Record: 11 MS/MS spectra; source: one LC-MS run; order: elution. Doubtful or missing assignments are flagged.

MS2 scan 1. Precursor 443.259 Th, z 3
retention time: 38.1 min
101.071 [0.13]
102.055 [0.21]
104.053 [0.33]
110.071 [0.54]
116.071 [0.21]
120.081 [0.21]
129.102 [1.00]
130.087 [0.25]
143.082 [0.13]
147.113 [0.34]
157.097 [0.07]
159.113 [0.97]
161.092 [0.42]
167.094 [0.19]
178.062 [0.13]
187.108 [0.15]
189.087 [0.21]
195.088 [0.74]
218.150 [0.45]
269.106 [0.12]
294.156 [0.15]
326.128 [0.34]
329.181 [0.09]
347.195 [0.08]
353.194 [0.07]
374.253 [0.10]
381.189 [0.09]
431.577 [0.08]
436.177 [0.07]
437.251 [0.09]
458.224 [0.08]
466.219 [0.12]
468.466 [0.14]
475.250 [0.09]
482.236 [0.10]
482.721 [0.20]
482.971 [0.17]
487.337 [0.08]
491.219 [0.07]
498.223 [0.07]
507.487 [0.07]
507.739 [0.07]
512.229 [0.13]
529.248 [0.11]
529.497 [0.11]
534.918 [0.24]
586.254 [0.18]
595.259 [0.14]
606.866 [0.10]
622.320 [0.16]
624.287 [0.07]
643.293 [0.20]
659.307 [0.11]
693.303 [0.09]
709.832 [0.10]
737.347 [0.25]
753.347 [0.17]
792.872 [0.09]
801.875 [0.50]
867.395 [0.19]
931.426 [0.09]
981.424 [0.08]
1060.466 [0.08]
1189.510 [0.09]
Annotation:
  374.253 y3 +AKR
  487.337 y4 +I
  606.866 y11 2+
  437.251 p-NH3 3+
  101.071 Imm-Q
Peptide matches:
#1 NGDRLVGQIAKR with an M+1 precursor (prob. 40%)
#2 another sequence or form (prob. 60%)
Observed mass: 1326.755 Da (M+1 peak)

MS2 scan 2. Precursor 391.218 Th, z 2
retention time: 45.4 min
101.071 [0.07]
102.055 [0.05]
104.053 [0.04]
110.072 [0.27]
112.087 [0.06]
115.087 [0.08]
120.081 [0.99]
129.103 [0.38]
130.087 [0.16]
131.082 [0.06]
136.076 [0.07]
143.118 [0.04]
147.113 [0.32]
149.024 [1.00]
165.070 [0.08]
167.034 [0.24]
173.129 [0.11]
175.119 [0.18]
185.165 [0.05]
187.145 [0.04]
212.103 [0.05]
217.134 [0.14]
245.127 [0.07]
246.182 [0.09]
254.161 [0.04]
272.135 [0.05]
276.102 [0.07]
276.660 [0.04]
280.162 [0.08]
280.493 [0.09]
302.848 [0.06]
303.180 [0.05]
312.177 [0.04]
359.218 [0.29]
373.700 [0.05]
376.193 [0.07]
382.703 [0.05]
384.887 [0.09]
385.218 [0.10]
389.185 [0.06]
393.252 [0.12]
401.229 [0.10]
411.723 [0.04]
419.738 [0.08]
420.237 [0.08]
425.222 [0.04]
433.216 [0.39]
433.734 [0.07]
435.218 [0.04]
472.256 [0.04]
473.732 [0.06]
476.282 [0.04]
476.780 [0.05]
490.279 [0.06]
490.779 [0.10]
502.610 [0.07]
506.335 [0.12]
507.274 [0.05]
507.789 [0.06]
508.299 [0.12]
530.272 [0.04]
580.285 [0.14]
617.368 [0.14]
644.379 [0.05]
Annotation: -
Peptide matches: no confident match
Observed mass: 780.421 Da

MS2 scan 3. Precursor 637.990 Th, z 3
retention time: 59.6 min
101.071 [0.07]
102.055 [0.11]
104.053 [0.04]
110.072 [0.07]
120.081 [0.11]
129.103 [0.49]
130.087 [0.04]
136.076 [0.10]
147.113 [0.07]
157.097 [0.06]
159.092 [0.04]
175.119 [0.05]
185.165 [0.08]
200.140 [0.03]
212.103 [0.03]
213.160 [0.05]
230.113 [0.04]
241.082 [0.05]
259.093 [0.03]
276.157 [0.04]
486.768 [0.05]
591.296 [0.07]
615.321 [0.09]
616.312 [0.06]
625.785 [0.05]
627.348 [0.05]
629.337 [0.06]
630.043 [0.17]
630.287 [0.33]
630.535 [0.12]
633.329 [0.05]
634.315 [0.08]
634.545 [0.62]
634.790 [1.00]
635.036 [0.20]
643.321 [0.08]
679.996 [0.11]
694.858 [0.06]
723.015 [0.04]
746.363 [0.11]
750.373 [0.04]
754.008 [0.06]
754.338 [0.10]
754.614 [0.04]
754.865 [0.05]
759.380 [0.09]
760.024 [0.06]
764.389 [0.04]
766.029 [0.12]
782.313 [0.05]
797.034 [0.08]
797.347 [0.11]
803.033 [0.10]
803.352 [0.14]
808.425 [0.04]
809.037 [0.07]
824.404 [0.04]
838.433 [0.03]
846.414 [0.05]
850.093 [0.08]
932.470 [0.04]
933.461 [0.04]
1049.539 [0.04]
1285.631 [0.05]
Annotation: -
Peptide matches: no peptide assigned
Observed mass: 1910.948 Da

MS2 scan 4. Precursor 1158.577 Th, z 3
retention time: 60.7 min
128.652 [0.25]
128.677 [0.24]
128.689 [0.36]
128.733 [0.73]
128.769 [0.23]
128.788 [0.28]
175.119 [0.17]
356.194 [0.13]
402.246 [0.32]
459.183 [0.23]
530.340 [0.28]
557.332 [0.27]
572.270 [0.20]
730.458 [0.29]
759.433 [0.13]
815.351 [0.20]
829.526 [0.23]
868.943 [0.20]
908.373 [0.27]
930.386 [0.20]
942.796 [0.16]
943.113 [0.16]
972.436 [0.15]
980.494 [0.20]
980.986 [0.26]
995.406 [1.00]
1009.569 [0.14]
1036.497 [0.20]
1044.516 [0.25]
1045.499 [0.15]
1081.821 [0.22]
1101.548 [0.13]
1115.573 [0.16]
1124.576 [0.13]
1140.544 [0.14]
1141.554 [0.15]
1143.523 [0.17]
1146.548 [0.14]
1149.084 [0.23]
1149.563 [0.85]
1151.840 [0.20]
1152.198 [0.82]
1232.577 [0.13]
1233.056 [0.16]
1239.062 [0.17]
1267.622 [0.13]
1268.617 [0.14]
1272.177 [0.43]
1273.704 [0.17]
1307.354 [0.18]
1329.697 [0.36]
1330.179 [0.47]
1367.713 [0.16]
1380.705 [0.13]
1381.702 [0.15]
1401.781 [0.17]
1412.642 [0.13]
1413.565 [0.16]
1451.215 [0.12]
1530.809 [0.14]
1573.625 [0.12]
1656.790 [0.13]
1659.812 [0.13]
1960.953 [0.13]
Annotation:
  557.332 y5
  759.433 y7 +TT
  1009.569 y9 +HI
  1124.576 y10 +D
  1367.713 y13 +GSV
  1115.573 y22 2+
  1272.177 y25 2+ +GQK
  1329.697 y26 2+ +N(+0.98)
  1451.215 y28 2+ +QD
  459.183 b4
  572.270 b5 +I
  815.351 b7 +QD
  930.386 b8 +N(+0.98)
  1232.577 b24 2+
Peptide matches:
#1 SENQIQDN(+0.98)GQKGYGGAKDTIGSVDHITTPLAEK with an M+1 precursor (prob. 85%)
#2 another sequence or form (prob. 15%)
Theoretical neutral mass: 3471.6754 Da
Observed mass: 3472.709 Da (M+1 peak)
Order taken from the database: S1-Q4, Q6-D7, G9-K11, G12-I20, G21-V23, H25-I26, P29-K33

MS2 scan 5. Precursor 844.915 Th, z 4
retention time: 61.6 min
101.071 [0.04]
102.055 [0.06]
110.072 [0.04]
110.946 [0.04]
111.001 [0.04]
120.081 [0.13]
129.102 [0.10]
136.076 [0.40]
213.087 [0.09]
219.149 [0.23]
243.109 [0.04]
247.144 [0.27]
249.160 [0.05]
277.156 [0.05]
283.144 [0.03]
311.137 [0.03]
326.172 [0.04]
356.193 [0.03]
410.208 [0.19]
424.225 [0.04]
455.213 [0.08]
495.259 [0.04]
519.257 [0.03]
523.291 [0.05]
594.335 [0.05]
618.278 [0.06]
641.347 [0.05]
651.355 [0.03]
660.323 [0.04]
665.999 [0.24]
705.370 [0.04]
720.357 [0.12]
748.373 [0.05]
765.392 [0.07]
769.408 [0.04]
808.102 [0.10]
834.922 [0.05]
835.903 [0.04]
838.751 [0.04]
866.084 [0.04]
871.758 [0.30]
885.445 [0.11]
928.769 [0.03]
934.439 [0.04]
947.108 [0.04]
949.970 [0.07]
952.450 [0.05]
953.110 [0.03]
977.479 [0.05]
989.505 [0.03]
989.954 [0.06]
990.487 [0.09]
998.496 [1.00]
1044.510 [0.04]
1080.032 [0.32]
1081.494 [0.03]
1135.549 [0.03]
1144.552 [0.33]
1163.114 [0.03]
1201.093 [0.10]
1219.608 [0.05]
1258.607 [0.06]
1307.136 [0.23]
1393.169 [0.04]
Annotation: -
Peptide matches: not identified
Observed mass: 3375.631 Da

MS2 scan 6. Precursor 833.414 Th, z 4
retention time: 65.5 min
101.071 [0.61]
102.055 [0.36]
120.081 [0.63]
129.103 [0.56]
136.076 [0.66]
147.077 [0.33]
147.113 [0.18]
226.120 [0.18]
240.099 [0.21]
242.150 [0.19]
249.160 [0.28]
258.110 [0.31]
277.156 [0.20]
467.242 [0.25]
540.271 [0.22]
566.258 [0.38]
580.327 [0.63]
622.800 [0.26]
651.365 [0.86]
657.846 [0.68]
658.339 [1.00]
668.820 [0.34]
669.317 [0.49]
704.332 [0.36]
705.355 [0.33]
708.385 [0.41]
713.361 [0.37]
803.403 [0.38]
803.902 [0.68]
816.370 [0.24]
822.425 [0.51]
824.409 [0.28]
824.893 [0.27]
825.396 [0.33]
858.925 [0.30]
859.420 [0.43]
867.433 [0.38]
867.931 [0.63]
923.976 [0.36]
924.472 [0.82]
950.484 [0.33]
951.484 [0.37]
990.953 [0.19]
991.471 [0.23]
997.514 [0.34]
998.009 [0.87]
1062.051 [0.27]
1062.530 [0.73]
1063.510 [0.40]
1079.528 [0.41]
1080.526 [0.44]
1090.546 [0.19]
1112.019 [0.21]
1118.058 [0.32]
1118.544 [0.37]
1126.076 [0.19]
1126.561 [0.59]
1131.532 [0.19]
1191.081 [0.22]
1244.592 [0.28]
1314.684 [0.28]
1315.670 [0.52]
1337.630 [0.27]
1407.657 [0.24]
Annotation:
  147.113 y1 +K
  705.355 y7
  1090.546 y10 +KQ(+0.98)Q
  1315.670 y12 +PQ
  658.339 y12 2+
  803.902 y14 2+ +YQ
  867.931 y15 2+ +Q
  924.472 y16 2+ +L
  998.009 y17 2+ +F
  1062.530 y18 2+ +E
  1126.561 y19 2+ +Q
  1191.081 y20 2+ +E
  467.242 b3 +RFY
  580.327 b4 +L
  651.365 b5 +A
  708.385 b6 +G
  822.425 b7 +N
  950.484 b8 +Q
  1079.528 b9 +E
  540.271 b9 2+
  668.820 b11 2+ +QE
  129.103 y1-H2O
  713.361 y13-H2O 2+
  858.925 y15-H2O 2+
  859.420 y15-NH3 2+
  1118.058 y19-NH3 2+
  226.120 int QP
  240.099 int QE-H2O
  242.150 int LQ
  249.160 int YL-CO
  258.110 int QE
  277.156 int YL
  101.071 Imm-Q
  102.055 Imm-E
  120.081 Imm-F
  136.076 Imm-Y
  669.317 b11 2+ 13C
  951.484 b8 13C
  1080.526 b9 13C
Peptide matches:
#1 RFYLAGNQEQEFLQYQPQKQ(+0.98)QGGTQSQK (prob. 30%)
#2 RFYLAGNQEQEFLQYQPQKQQ(+0.98)GGTQSQK (prob. 30%)
#3 RFYLAGNQEQEFLQYQPQKQQGGTQSQK with an M+1 precursor (prob. 15%)
#4 RFYLAGNQEQ(+0.98)EFLQYQPQKQQGGTQSQK (prob. 5%)
#5 another sequence or form (prob. 20%)
Observed mass: 3329.627 Da

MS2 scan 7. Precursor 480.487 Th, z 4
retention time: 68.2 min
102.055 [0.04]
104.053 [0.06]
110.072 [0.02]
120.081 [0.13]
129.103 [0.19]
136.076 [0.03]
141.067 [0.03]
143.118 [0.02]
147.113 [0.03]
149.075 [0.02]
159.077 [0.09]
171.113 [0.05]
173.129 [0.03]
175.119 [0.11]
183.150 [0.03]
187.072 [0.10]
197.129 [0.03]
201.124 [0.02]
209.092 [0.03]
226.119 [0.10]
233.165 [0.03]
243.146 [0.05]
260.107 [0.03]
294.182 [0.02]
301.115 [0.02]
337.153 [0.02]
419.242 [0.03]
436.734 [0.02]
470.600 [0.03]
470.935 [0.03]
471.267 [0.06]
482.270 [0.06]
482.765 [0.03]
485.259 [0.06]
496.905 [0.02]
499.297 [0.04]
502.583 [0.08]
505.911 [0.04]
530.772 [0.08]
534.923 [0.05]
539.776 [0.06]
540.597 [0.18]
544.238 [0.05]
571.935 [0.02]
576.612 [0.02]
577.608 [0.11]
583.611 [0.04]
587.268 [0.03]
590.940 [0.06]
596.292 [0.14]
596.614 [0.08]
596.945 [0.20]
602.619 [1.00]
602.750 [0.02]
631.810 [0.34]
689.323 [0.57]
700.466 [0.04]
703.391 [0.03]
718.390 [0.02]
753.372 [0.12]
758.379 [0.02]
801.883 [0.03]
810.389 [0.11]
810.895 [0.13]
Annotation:
  175.119 y1 +R
  530.772 y8 2+
  596.292 y9 2+ +M
  631.810 y10 2+ +A
  689.323 y11 2+ +D
  753.372 y12 2+ +K
  502.583 y12 3+
  810.389 y13 2+ +N
  540.597 y13 3+
  583.611 y14 3+ +E
  602.619 y15 3+ +G
  171.113 b2 +IG
  703.391 y5-NH3
  801.883 y13-NH3 2+
  143.118 a2
  159.077 int GE-CO
  187.072 int GE
  243.146 int NK
  301.115 int GEN
  102.055 Imm-E
  104.053 Imm-M
  120.081 Imm-F
  810.895 y13 2+ 13C
Peptide matches:
#1 IGENKDAMD(-18.01)GWFRLER (prob. 85%)
#2 another sequence or form (prob. 15%)
Theoretical neutral mass: 1917.9156 Da
Observed mass: 1917.919 Da
Order taken from the database: D9-E15

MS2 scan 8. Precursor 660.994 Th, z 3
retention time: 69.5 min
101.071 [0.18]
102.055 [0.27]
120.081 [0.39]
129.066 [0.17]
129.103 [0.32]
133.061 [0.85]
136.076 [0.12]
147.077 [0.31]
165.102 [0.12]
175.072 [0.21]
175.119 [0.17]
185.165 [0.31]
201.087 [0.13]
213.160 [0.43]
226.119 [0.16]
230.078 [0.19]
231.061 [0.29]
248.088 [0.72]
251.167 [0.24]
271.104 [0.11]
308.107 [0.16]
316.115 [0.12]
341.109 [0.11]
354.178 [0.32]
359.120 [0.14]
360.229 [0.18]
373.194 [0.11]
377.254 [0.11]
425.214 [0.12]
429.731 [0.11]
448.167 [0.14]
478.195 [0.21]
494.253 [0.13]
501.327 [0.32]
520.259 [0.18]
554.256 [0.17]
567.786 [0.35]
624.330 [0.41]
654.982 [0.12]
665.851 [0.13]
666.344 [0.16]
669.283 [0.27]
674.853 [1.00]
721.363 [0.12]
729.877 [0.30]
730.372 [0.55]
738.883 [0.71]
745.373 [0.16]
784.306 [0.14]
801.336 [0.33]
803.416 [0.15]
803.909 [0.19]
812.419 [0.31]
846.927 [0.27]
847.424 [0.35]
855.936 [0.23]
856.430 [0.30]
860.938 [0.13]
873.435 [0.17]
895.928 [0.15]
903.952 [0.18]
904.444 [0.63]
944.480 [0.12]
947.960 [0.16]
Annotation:
  175.119 y1 +R
  501.327 y4 +GRI
  251.167 y4 2+
  665.851 y11 2+
  729.877 y12 2+ +Q
  803.416 y13 2+ +F
  846.927 y14 2+ +S
  903.952 y15 2+ +N
  175.072 b2 +SS
  721.363 y12-NH3 2+
  271.104 b3-H2O
  359.120 b4-NH3
  147.077 a2
  654.982 p-H2O 3+
  101.071 Imm-Q
  102.055 Imm-E
  120.081 Imm-F
  847.424 y14 2+ 13C
Peptide matches:
#1 SSNSFQTLFENQN(-17.03)GRIR (prob. 15%)
#2 SSNSFQTLFEN(-17.03)QNGRIR (prob. 15%)
#3 SSNSFQTLFENQ(-17.03)NGRIR (prob. 10%)
#4 another sequence or form (prob. 60%)
Observed mass: 1979.960 Da

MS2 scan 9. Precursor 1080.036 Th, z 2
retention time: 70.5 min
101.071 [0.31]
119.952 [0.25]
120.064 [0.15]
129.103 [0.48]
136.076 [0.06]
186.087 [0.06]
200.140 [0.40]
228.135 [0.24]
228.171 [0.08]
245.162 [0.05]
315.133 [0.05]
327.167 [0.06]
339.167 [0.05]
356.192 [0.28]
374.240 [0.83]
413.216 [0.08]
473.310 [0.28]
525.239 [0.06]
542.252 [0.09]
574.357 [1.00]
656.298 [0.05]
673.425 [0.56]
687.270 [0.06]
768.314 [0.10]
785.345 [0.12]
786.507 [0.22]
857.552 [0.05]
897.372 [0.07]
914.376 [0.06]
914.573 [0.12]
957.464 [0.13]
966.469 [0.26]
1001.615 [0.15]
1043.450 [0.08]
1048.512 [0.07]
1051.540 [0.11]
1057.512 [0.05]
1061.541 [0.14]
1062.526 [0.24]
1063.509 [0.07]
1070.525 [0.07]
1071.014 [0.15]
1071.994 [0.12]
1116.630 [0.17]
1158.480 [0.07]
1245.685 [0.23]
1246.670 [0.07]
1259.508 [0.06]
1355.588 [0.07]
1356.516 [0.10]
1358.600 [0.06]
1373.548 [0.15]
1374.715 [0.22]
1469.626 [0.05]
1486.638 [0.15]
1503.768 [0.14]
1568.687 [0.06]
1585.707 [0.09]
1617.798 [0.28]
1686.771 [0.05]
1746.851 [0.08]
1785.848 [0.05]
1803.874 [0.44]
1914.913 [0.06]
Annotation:
  374.240 y4
  473.310 y5 +V
  574.357 y6 +T
  673.425 y7 +V
  786.507 y8 +I
  857.552 y9 +A
  914.573 y10 +G
  1001.615 y11 +S
  1116.630 y12 +D
  1245.685 y13 +E
  1374.715 y14 +E
  1503.768 y15 +E
  1617.798 y16 +N
  1746.851 y17 +E
  1803.874 y18 +G
  966.469 y19 2+ +Q
  228.135 b2 +NL
  356.192 b3 +Q
  413.216 b4 +G
  542.252 b5 +E
  656.298 b6 +N
  785.345 b7 +E
  914.376 b8 +E
  1373.548 b13
  1486.638 b14 +I
  1585.707 b15 +V
  1686.771 b16 +T
  1785.848 b17 +V
  957.464 b18 2+ +K
  1914.913 y19-NH3
  339.167 b3-NH3
  525.239 b5-NH3
  768.314 b7-NH3
  897.372 b8-NH3
  1356.516 b13-NH3
  1469.626 b14-NH3
  1568.687 b15-NH3
  200.140 a2
  1071.014 p-H2O 2+
  186.087 int QG
  228.171 int VK
  315.133 int QGE
  101.071 Imm-Q
Peptide matches:
#1 NLQGENEEEDSGAIVTVKGGL (prob. 99%)
Theoretical neutral mass: 2158.0390 Da
Observed mass: 2158.057 Da
Order taken from the database: N1-L2, G19-L21

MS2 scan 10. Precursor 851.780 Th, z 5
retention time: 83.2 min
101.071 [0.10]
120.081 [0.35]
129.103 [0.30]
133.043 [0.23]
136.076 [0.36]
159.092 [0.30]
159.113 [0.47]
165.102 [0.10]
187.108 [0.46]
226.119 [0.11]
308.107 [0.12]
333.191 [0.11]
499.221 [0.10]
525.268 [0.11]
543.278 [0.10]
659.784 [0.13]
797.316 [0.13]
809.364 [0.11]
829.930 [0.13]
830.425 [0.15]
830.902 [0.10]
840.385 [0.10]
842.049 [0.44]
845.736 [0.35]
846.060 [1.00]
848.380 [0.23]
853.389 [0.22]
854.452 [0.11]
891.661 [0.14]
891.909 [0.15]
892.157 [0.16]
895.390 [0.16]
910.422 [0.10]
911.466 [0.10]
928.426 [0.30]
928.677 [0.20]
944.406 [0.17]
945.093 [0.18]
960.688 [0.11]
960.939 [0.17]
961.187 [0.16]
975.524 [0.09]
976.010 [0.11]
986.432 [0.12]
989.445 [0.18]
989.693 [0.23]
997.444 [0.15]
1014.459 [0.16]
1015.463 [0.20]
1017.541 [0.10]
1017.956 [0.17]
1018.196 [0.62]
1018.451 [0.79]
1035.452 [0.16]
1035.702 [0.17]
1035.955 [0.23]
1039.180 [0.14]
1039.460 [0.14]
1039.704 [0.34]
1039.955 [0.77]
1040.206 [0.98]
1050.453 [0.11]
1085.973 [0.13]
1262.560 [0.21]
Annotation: -
Peptide matches: no confident match
Observed mass: 4253.864 Da

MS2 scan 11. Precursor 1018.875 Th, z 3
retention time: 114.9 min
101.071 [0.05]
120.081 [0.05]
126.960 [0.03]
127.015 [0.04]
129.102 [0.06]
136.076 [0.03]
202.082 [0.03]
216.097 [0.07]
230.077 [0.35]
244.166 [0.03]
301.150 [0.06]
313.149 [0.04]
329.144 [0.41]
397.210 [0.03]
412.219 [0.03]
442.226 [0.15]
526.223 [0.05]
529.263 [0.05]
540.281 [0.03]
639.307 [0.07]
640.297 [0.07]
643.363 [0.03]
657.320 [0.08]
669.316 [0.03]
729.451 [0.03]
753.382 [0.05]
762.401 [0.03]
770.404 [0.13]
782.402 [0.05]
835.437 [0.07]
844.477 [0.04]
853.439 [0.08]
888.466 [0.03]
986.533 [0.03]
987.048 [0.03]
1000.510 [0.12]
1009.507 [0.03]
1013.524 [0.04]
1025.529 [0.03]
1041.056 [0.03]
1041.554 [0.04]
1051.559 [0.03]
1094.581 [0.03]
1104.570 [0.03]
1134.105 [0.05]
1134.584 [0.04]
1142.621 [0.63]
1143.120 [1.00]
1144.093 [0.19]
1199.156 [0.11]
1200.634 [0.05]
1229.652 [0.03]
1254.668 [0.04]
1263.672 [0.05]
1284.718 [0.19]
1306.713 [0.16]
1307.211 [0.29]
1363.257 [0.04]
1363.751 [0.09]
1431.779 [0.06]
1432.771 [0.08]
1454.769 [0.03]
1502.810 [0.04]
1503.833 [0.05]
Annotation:
  244.166 y4 2+
  729.451 y6 +IE
  844.477 y7 +D
  1284.718 y12
  1431.779 y13 +F
  1502.810 y14 +A
  986.533 y18 2+
  1142.621 y21 2+ +PSQ
  1199.156 y22 2+ +I
  1306.713 y24 2+ +SQ
  1363.257 y25 2+ +I
  230.077 b2 +DN
  329.144 b3 +V
  442.226 b4 +I
  529.263 b5 +S
  657.320 b6 +Q
  770.404 b7 +I
  129.102 y1-H2O
  1041.554 y19-H2O 2+
  1134.105 y21-NH3 2+
  1254.668 y23-NH3 2+
  639.307 b6-H2O
  640.297 b6-NH3
  753.382 b7-NH3
  202.082 a2
  301.150 a3
  216.097 int SQ
  313.149 int PSQ
  412.219 int PSQV
  540.281 int PSQVQ
  669.316 int PSQVQE
  101.071 Imm-Q
  120.081 Imm-F
  1143.120 y21 2+ 13C
  1307.211 y24 2+ 13C
  1363.751 y25 2+ 13C
  1432.771 y13 13C
Peptide matches:
#1 DNVISQIPSQVQELAFPGSAKDIENLIK with an M+1 precursor (prob. 50%)
#2 DNVISQIPSQ(+0.98)VQELAFPGSAKDIENLIK (prob. 25%)
#3 DNVISQIPSQVQ(+0.98)ELAFPGSAKDIENLIK (prob. 15%)
Observed mass: 3053.603 Da (M+1 peak)

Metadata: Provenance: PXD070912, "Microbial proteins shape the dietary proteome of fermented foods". Recorded for this sample: material: tempeh; extract: SDS lysate, S-Trap tryptic peptides. The protease here was trypsin. Instrument: Orbitrap Exploris 480, HCD.